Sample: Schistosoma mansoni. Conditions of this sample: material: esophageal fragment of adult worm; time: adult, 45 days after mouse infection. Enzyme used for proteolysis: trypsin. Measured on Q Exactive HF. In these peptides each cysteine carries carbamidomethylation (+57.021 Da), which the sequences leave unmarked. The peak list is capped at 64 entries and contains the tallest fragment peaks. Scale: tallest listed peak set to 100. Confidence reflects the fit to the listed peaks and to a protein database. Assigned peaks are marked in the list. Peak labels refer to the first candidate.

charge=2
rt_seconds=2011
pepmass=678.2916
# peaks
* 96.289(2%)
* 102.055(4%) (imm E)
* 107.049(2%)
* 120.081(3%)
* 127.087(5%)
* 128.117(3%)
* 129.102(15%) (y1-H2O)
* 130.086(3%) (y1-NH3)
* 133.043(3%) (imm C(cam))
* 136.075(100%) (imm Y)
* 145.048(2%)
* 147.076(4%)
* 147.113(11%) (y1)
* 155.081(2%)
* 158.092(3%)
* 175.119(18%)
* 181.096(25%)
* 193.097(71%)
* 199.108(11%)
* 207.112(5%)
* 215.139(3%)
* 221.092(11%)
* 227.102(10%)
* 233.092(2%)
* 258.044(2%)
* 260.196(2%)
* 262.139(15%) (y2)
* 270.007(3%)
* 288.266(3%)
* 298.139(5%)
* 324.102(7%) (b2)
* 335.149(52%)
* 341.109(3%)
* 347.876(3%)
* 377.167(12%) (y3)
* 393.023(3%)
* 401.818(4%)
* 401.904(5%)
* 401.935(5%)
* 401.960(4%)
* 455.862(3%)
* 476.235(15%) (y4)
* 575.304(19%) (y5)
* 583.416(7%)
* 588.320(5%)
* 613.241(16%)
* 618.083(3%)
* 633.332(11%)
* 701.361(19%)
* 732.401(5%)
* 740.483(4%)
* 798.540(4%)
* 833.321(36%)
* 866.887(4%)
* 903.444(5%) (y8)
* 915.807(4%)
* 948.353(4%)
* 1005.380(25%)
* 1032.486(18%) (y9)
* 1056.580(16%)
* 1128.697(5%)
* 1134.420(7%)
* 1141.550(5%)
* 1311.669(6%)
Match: YCEDNVVVDDK
P(correct): 99%
Mods: only the fixed ones; Elemental formula: C56H86N14O23S; Monoisotopic mass: 1354.5711 Da; Precursor mass error: -1.8 ppm; Share of listed intensity explained: 33%; Backbone bonds with an ion: 7 of 10; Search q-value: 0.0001; Protein's organism: Schistosoma mansoni; Measured neutral mass: 1354.569 Da
Likely interfering peptide: GYEGDGYYDCR (2+, m/z 677.75): 175.12 [y1], 221.09 [b2], 335.15 [y2], 613.24 [y4], 833.32 [y6], 948.35 [y7], 1005.38 [y8], 1134.42 [y9]